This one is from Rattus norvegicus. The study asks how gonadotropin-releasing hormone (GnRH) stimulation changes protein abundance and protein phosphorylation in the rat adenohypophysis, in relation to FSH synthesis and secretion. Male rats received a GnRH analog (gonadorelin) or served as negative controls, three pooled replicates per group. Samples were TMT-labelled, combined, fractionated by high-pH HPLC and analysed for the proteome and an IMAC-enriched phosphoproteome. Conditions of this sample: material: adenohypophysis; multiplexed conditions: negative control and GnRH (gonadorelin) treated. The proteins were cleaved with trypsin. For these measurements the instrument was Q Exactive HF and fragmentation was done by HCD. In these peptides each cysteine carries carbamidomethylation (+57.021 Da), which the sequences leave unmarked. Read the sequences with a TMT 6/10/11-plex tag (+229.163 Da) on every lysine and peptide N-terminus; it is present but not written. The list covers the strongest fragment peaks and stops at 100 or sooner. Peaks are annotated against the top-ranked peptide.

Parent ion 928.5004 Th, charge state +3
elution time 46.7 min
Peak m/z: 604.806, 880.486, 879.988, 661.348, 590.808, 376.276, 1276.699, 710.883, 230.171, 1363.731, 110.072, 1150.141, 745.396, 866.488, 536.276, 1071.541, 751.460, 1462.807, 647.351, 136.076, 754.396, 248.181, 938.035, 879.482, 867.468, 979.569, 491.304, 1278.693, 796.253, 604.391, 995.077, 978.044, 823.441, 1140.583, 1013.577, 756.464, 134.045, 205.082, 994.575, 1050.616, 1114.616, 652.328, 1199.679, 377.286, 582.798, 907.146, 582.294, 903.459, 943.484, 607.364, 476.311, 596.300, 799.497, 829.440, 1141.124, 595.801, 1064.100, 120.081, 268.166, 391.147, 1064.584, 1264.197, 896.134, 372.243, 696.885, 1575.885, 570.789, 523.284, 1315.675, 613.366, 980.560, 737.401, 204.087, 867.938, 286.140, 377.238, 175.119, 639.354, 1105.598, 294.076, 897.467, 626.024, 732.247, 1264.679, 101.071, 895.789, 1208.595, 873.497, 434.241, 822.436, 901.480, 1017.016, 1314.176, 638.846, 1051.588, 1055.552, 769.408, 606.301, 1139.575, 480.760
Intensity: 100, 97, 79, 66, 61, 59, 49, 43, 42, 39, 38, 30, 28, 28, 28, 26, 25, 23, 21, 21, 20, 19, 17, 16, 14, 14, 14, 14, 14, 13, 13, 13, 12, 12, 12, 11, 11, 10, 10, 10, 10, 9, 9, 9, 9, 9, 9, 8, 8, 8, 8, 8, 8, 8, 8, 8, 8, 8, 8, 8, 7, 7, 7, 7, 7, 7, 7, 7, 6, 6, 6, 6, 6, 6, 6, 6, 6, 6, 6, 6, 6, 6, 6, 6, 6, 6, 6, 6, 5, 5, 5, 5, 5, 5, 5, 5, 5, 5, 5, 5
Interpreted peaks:
604.806,b8²⁺
661.348,b9²⁺
376.276,y1
1276.699,y9
710.883,b10²⁺
230.171,whole tag
1363.731,y10
110.072,immonium H
745.396,b11-H2O²⁺
866.488,y5
536.276,b7²⁺
1071.541,b7
751.460,y4
1462.807,y11
754.396,b11²⁺
979.569,y6
491.304,y2
604.391,y3
1050.616,y7
943.484,b6
476.311,b2
596.300,b8-NH3²⁺
829.440,b5
595.801,b8-H2O²⁺
120.081,immonium F
1575.885,y12
613.366,b3
377.238,b1
101.071,immonium Q
1208.595,b8
1017.016,b16²⁺
638.846,y9²⁺
Sequence: FVHSENQHLVSPEALDFLDK [0.99]
Calculated mass: 2782.4696 Da
Error: +3.5 ppm
Matched intensity: 48%
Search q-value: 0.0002
Precursor neutral mass: 2782.479 Da